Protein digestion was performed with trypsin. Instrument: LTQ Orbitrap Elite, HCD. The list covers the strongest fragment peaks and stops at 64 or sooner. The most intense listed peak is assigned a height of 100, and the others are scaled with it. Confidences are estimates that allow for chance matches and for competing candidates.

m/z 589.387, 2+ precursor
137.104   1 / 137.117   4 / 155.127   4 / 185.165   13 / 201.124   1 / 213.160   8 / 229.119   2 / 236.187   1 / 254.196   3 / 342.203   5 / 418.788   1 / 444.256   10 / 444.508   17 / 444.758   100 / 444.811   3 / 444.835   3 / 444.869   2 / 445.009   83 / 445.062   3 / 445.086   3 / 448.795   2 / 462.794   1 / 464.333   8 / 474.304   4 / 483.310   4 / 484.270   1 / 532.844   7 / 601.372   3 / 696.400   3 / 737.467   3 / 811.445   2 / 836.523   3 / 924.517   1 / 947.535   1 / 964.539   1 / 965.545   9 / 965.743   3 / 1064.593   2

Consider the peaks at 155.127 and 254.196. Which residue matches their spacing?
The two peaks differ by 99.069; this matches valine (V), residue mass 99.068.

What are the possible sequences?
1. IVEVK(+8.01)HPLVK(+8.01)	almost certain

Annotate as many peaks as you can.
137.117: y1-18 | 155.127: y1 | 185.165: a2 | 213.160: b2 | 236.187: y2-18 | 254.196: y2 | 342.203: b3 | 418.788: y7^2 | 462.794: b8^2 | 464.333: y4 | 474.304: y8-18^2 | 483.310: y8^2 | 532.844: y9^2